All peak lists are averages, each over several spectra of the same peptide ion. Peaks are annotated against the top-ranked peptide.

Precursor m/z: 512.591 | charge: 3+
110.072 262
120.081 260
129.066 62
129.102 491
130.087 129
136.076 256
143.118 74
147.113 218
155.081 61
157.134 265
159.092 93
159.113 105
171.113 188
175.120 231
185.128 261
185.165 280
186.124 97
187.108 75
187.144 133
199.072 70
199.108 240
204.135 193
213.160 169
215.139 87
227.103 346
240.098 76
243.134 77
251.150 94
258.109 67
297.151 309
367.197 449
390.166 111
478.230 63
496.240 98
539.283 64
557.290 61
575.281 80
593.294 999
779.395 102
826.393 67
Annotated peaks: 147.11 -> y1 | 204.14 -> y2 | 367.20 -> y3 | 496.24 -> y4 | 593.29 -> y5 | 297.15 -> y5++ | 779.40 -> y7 | 213.16 -> b2 | 557.29 -> b5 | 129.10 -> y1-H2O | 130.09 -> y1-NH3 | 186.12 -> y2-H2O | 187.11 -> y2-NH3 | 478.23 -> y4-H2O | 575.28 -> y5-H2O | 539.28 -> b5-H2O | 826.39 -> b8-H2O | 185.17 -> a2 | 199.11 -> int(PE-CO) | 215.14 -> int(LE-CO) | 227.10 -> int(PE) | 240.10 -> int(EQ-H2O) | 243.13 -> int(LE) | 258.11 -> int(EQ) | 390.17 -> int(PEY) | 136.08 -> Imm-Y
What it could be:
1. VLEQSAESVPEYGK, 0.99
Modified residues: none; Calculated monoisotopic mass: 1534.7515 Da; Explained intensity: 71%; From protein: PhoH-like protein (ybeZ, P0A9K3); Location: 94-107

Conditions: Organism: Escherichia coli. Fragmentation used: HCD.